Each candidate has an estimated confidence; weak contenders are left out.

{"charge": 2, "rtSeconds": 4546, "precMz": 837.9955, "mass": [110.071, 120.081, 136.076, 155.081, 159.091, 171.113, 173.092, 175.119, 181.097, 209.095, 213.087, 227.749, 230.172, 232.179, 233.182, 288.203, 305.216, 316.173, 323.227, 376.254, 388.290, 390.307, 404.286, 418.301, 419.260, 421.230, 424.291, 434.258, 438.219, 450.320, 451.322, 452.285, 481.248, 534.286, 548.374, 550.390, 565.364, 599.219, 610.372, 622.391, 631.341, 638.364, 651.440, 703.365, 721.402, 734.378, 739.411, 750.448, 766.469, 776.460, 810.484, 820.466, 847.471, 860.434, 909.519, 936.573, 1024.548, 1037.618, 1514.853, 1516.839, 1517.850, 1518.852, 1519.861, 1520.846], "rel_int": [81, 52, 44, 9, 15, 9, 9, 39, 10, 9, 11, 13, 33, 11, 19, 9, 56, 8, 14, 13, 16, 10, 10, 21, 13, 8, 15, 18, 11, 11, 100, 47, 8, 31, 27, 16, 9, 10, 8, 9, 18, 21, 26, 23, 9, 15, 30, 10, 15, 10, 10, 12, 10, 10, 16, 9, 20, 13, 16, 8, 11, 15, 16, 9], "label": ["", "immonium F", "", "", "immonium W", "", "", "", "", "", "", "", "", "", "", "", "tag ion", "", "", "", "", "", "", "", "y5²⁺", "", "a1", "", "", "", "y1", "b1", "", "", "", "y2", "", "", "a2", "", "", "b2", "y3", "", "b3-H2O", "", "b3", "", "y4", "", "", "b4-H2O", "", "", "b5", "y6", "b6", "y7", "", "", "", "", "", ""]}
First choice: (tmtpro)-FWTVADTVK(tmtpro), probability 90%
PTMs: a TMTpro tag on the N-terminus and a TMTpro tag on K9 | Formula: C67[13C]14H125N13[15N]4O20 | Theoretical neutral mass: 1673.9638 Da | Explained intensity: 41% | Cleavages seen: 8 of 8 | Protein: Midasin (MDN1, Q9NU22)

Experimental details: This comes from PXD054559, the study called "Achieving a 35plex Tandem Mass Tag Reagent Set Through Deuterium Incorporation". Sample organism: Homo sapiens. Sample conditions: material: cells. Digest: trypsin. The experiment used HCD for fragmentation.